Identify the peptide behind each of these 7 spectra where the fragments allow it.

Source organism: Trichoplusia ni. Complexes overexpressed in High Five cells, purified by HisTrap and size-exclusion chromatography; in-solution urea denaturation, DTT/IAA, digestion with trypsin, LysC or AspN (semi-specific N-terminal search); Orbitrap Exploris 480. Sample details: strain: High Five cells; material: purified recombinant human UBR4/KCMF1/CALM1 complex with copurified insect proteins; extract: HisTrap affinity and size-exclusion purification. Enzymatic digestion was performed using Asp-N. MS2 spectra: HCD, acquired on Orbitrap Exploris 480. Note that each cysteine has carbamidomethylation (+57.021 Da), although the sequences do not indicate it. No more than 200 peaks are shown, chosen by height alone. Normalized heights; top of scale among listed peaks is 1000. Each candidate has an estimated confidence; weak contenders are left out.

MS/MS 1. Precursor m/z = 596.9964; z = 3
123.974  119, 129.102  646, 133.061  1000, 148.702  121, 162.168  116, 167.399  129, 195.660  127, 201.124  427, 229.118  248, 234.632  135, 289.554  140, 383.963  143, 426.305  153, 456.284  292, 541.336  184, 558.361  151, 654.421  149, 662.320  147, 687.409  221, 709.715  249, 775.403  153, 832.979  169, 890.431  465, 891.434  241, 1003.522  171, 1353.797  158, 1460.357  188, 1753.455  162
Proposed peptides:
  DIKVTMSDIVEKALLN	0.99
Mods: none | Chemical formula: C78H137N19O26S | Precursor mass error: -1.6 ppm
Assigned peaks:
  133.06 y1+
  890.43 b8+
  201.12 a2+
  456.28 b4+
  229.12 b2+
  891.43 b8+ isotope
  687.41 y6+
  541.34 y5-NH3+
  1003.52 b9+
  775.40 b7+
  426.31 int. KALL
  558.36 y5+

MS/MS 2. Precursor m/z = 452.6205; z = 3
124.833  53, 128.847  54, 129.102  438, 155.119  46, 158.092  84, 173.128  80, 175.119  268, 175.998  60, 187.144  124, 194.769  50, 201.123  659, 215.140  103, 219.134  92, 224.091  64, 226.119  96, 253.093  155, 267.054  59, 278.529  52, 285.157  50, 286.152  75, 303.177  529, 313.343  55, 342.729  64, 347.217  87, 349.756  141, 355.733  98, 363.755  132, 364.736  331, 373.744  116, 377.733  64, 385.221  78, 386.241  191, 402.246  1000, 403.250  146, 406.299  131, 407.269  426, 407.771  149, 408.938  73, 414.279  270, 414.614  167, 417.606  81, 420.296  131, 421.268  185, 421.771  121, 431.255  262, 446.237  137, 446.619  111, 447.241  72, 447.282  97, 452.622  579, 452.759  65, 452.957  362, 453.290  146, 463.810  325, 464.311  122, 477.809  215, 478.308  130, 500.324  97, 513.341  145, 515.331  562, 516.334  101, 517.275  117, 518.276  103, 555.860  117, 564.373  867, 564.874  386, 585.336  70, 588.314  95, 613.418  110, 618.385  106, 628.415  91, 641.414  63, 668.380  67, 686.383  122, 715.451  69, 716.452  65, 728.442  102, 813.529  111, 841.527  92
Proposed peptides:
  DIKRKSIIVGAR	0.99
Mods: none | Chemical formula: C59H110N20O16 | Precursor mass error: -0.9 ppm
Assigned peaks:
  402.25 y4+
  564.37 y10++
  201.12 a2+
  452.62 p+++
  515.33 y5+
  303.18 y3+
  564.87 y10++ isotope
  452.96 p+++ isotope
  414.28 y11+++
  175.12 y1+
  477.81 b8++
  421.27 b7++
  414.61 y11+++ isotope
  453.29 p+++ 2nd isotope
  403.25 y4+ isotope
  478.31 b8++ isotope
  421.77 b7++ isotope
  446.62 p-H2O+++
  813.53 a7+
  613.42 a5+
  728.44 b6+
  516.33 y5+ isotope
  500.32 y9++
  841.53 b7+
  628.42 y6+
  158.09 y1-NH3+
  385.22 y4-NH3+
  286.15 y3-NH3+
  715.45 y7+
  716.45 y7+ isotope
  641.41 b5+

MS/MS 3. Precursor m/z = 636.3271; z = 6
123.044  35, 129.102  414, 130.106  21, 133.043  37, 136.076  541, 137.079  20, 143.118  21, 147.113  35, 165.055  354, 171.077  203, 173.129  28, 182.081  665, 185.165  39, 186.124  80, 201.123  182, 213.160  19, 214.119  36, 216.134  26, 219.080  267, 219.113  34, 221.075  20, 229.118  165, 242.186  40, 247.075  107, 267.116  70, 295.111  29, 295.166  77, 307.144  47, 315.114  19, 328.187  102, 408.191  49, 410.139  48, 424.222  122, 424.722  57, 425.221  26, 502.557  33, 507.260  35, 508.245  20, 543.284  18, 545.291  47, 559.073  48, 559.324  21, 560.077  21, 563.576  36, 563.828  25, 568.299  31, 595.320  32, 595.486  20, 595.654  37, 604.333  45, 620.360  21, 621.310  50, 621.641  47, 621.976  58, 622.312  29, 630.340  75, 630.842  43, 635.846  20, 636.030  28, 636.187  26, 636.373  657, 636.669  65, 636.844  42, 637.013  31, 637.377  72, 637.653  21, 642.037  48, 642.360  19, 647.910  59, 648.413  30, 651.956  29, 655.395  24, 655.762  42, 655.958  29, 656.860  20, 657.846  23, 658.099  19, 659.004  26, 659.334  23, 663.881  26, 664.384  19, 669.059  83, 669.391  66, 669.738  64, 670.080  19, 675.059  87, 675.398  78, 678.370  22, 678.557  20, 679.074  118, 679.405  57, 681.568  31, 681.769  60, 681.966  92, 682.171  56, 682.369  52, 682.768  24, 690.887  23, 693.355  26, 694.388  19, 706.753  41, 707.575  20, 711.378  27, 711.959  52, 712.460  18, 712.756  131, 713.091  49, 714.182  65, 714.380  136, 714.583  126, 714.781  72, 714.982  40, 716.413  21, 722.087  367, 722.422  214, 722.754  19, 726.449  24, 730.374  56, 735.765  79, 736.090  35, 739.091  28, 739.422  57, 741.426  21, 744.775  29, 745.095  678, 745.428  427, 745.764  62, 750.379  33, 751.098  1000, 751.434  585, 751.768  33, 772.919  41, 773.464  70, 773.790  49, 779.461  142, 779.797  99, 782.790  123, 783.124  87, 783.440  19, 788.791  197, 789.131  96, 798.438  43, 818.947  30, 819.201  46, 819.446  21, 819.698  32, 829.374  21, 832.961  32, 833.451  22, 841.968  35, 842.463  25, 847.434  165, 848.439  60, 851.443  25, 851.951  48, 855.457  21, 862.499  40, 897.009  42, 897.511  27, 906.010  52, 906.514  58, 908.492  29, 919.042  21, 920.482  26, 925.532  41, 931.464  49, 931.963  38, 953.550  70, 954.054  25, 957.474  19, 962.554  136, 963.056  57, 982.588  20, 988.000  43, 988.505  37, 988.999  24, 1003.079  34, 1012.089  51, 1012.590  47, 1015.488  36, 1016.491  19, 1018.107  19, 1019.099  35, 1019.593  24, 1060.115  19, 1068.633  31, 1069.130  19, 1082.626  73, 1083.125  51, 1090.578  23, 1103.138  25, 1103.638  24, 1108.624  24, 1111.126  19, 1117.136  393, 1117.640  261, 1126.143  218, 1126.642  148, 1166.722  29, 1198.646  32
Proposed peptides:
  DMYMGKTTKLQLSKNVICGPCKGIGGKPGSVVTCK	0.90
Mods: only the fixed ones | Chemical formula: C162H278N46O49S5 | Precursor mass error: -2.4 ppm
Assigned peaks:
  136.08 Y immonium
  129.10 y1-H2O+
  219.08 a2+
  847.43 y8+
  424.22 y8++
  247.08 b2+
  630.34 y13++
  848.44 y8+ isotope
  621.98 y18+++ 2nd isotope
  424.72 y8++ isotope
  621.31 y18+++
  931.46 y18++
  408.19 y3+
  410.14 b3+
  851.95 y17++ isotope
  545.29 y11++
  307.14 y2+
  621.64 y18+++ isotope
  988.00 y19++
  630.84 y13++ isotope
  931.96 y18++ isotope
  988.51 y19++ isotope
  133.04 C(cam) immonium
  595.65 y33^6 2nd isotope
  507.26 y4+
  147.11 y1+
  750.38 y7+
  595.32 y33^6
  622.31 y18+++ 3rd isotope
  693.36 y6+
  425.22 y8++ 2nd isotope
  659.00 y19+++
  851.44 y17++
  989.00 y19++ 2nd isotope
  659.33 y19+++ isotope
  130.11 y1-H2O+ isotope
  595.49 y33^6 isotope
  137.08 Y immonium isotope
  694.39 y14++

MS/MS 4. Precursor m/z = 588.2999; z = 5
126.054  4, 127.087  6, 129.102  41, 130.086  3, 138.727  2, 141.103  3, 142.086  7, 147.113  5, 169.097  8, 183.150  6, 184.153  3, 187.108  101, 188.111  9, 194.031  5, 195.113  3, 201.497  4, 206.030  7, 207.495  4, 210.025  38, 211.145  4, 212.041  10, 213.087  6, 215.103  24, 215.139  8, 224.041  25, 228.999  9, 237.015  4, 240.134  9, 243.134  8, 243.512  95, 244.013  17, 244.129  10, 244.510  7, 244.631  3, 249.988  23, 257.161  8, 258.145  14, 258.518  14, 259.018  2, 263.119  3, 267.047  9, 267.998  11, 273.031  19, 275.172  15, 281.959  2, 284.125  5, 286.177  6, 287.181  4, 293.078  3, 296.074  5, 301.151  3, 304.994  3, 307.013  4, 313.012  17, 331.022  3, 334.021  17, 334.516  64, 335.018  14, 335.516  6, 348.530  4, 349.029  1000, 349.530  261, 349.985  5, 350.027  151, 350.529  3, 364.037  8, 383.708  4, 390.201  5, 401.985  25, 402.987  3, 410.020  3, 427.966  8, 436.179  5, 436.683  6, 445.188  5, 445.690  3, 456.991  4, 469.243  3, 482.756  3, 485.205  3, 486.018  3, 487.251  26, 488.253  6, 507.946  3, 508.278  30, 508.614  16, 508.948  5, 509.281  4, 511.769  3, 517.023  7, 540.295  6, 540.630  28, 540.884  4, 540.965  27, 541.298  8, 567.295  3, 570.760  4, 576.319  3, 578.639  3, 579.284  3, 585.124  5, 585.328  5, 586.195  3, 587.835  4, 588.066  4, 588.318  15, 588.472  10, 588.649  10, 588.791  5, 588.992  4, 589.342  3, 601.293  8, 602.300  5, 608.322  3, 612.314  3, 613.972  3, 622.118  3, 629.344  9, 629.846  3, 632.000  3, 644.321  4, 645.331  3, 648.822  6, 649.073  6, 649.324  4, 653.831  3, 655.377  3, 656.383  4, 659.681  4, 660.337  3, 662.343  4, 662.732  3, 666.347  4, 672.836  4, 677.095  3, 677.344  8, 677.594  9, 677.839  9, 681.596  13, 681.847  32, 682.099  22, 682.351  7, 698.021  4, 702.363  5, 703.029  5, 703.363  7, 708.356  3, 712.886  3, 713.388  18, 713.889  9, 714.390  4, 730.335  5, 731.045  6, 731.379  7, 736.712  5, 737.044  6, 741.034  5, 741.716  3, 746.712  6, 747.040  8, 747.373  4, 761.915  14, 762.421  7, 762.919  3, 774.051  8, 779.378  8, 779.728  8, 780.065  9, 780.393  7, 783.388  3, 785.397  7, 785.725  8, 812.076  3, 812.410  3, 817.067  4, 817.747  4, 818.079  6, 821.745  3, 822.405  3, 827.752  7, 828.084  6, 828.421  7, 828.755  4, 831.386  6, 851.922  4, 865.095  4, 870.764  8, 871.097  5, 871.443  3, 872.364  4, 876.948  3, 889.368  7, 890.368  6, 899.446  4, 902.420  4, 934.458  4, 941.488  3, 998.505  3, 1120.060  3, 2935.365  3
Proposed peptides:
  DVIEKNAESLHTEKKNAQATENPDQK	0.60
Assigned peaks:
  187.11 a2+
  129.10 y1-H2O+
  487.25 y4+
  215.10 b2+
  275.17 y2+
  258.15 y2-NH3+
  244.13 y4++
  780.07 b21+++ isotope
  188.11 a2+ isotope
  601.29 y5+
  257.16 y2-H2O+
  779.73 b21+++
  870.76 y23+++
  827.75 y22+++
  828.42 y22+++ 2nd isotope
  703.36 b19+++ isotope
  780.39 b21+++ 2nd isotope
  828.08 y22+++ isotope
  488.25 y4+ isotope
  818.08 b22+++ isotope
  737.04 b20+++ isotope
  831.39 y7+
  730.34 y6+
  147.11 y1+
  703.03 b19+++
  585.33 b5+
  390.20 y3+
  736.71 b20+++
  871.10 y23+++ isotope
  602.30 y5+ isotope
  828.76 y22+++ 3rd isotope
  902.42 y8+
  817.75 b22+++
  899.45 b8+
  244.63 y4++ isotope
  469.24 y4-H2O+
  941.49 y25+++
  660.34 b12-H2O++
  130.09 y1-NH3+
  1120.06 y20++
  301.15 y5++

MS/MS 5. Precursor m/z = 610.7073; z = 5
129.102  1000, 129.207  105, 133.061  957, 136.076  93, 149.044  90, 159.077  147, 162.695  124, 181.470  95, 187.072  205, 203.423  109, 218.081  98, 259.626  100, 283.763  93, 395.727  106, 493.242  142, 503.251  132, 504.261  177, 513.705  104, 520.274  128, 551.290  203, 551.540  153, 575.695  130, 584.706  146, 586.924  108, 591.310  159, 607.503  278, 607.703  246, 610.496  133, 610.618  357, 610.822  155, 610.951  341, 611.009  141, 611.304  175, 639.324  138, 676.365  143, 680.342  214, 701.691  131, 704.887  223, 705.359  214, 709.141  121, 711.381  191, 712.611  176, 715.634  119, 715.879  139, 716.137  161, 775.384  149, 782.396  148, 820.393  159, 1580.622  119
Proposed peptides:
  DAKESASNKAQEIKSNAKESLDNAKTSAN	0.90
Mods: none | Chemical formula: C123H209N39O51 | Precursor mass error: +1.4 ppm
Assigned peaks:
  133.06 y1+
  705.36 y7+
  187.07 b2+
  820.39 y8+
  591.31 y6+
  775.38 y15++
  782.40 b22+++
  159.08 a2+
  493.24 b10-NH3++
  639.32 y12++
  503.25 y5-NH3+
  520.27 y5+

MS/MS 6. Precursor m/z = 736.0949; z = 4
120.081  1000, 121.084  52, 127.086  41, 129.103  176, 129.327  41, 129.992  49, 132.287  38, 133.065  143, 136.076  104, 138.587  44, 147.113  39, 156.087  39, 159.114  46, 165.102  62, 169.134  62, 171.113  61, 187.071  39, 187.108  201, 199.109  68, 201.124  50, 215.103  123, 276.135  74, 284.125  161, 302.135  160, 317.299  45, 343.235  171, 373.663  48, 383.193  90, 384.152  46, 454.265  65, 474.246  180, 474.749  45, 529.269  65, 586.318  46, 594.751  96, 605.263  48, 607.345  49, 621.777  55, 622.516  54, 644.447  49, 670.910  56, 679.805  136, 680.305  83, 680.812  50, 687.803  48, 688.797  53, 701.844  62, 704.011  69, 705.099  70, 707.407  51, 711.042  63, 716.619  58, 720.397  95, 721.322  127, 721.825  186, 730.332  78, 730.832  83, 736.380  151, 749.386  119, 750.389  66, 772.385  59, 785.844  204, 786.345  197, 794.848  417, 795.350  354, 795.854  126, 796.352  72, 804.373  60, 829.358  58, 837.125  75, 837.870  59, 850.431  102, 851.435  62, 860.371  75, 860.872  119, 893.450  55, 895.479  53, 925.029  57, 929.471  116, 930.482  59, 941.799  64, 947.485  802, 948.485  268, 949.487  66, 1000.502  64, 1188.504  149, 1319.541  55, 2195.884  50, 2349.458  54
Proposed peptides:
  DVSVPDHHLNDETEMFQPTYNEPVK	0.90
Mods: none | Chemical formula: C128H189N33O45S | Precursor mass error: +9.1 ppm
Assigned peaks:
  120.08 F immonium
  947.49 y8+
  794.85 b14++
  795.35 b14++ isotope
  948.49 y8+ isotope
  785.84 b14-H2O++
  187.11 a2+
  786.35 b14-H2O++ isotope
  721.83 b13-H2O++ isotope
  474.25 y8++
  129.10 y1-H2O+
  343.24 y3+
  284.13 b3-H2O+
  302.14 b3+
  679.81 b12++
  721.32 b13-H2O++
  795.85 b14++ 2nd isotope
  215.10 b2+
  749.39 y6+
  860.87 b15++ isotope
  929.47 y8-H2O+
  136.08 Y immonium
  850.43 y7+
  383.19 b4-H2O+
  680.31 b12++ isotope
  730.83 b13++ isotope
  730.33 b13++
  860.37 b15++
  276.14 int. FQ
  796.35 b14++ 3rd isotope
  199.11 int. PT
  949.49 y8+ 2nd isotope
  750.39 y6+ isotope
  529.27 y9-H2O++
  454.27 y4-H2O+
  851.44 y7+ isotope
  171.11 int. PT-CO
  121.08 F immonium isotope
  680.81 b12++ 2nd isotope
  586.32 y5+
  474.75 y8++ isotope
  147.11 y1+

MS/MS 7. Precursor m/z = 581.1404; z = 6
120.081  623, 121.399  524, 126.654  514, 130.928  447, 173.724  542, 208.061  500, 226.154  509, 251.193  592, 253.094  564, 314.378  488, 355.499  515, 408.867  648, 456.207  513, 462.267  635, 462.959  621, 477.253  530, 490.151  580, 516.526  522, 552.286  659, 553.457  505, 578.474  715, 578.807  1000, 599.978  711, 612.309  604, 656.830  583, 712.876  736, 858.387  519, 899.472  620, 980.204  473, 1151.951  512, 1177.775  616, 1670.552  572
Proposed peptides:
  DHSNRLPLSTTPHILDFLLAHAGVYNHSSLR	0.60
Assigned peaks:
  712.88 y13++
  599.98 b16+++
  552.29 y10++
  462.27 y4+
  120.08 F immonium
  899.47 b16++
  612.31 y11-NH3++
  253.09 b2+